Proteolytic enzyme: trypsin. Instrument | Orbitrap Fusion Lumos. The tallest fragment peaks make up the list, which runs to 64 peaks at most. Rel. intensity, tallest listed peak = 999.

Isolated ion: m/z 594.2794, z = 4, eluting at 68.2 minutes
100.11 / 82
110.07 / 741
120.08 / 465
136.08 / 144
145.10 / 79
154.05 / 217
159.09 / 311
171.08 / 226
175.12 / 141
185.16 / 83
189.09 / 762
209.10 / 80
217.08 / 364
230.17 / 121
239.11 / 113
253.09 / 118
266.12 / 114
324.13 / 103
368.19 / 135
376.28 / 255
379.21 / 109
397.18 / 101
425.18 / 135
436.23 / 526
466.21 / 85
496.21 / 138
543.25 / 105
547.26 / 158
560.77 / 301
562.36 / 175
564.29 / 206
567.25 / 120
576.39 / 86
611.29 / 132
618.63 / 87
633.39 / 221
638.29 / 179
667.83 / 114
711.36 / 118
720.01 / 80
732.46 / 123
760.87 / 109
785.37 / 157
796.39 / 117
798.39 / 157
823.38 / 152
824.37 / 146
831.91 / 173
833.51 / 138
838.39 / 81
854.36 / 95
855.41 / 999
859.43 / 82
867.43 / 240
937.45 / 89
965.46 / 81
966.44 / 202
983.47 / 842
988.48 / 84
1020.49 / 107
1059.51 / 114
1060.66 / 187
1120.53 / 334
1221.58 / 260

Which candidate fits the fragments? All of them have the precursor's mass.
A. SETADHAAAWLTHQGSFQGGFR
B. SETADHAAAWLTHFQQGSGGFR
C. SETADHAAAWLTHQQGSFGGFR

A, sequence SETADHAAAWLTHQGSFQGGFR.

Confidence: 0.99
Interpreted peaks: [(110.07, "imm(H)"), (120.08, "imm(F)"), (159.09, "imm(W)"), (175.12, "y1"), (189.09, "a2"), (209.10, "internal HA"), (217.08, "b2"), (239.11, "internal TH"), (253.09, "internal DH"), (266.12, "internal HQ"), (324.13, "internal ADH"), (379.21, "y3"), (425.18, "internal TADH"), (436.23, "y4"), (547.26, "y5-NH3"), (560.77, "y10^2+"), (564.29, "y5"), (611.29, "y11^2+"), (667.83, "y12^2+"), (711.36, "y6"), (720.01, "y20^3+"), (760.87, "y13^2+"), (796.39, "y14^2+"), (798.39, "y7"), (831.91, "y15^2+"), (838.39, "y8-NH3"), (854.36, "b9"), (855.41, "y8"), (867.43, "y16^2+"), (965.46, "y9-H2O"), (966.44, "y9-NH3"), (983.47, "y9"), (1120.53, "y10"), (1221.58, "y11")]